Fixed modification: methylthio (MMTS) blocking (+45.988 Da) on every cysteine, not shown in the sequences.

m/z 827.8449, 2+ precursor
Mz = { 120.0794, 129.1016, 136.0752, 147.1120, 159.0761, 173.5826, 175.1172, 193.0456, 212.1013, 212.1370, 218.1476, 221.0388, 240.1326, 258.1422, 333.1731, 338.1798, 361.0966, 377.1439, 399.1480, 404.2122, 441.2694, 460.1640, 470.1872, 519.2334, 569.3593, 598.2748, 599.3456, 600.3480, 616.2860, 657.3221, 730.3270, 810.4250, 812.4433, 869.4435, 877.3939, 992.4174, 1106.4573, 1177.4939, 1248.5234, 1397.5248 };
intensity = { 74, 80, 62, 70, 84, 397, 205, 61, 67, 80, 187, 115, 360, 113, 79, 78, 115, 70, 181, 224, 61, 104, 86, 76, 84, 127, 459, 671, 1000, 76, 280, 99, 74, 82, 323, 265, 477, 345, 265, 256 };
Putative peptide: GTVCAANDFNPDADAK
How sure: 99%
Alternative assignments: none
Modified residues: only the fixed ones | Calculated monoisotopic mass: 1653.6763 Da | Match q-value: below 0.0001 | Order not fixed by the main ion series: G1-T2
Annotation:
147.1120  y1
218.1476  y2
333.1731  y3
404.2122  y4
519.2334  y5
616.2860  y6
730.3270  y7
877.3939  y8
992.4174  y9
1106.4573  y10
1177.4939  y11
1248.5234  y12
1397.5248  y13
159.0761  b2
258.1422  b3
129.1016  y1-H2O
598.2748  y6-H2O
240.1326  b3-H2O
460.1640  b5-H2O
193.0456  CA-CO internal
212.1013  NP internal
221.0388  CA internal
377.1439  NDF internal
399.1480  PDAD internal
120.0794  imm F

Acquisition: The sample material stems from Mus musculus. Conditions of this sample: material: lacrimal gland; strain: NOR/LtJ (NOD-derived); health: Sjögren's disease model (dry eye); time: 38 weeks of age; extract: urea lysate, S-Trap tryptic digest. Protein digestion was performed with trypsin. Recorded with HCD fragmentation (instrument: Orbitrap Fusion ETD).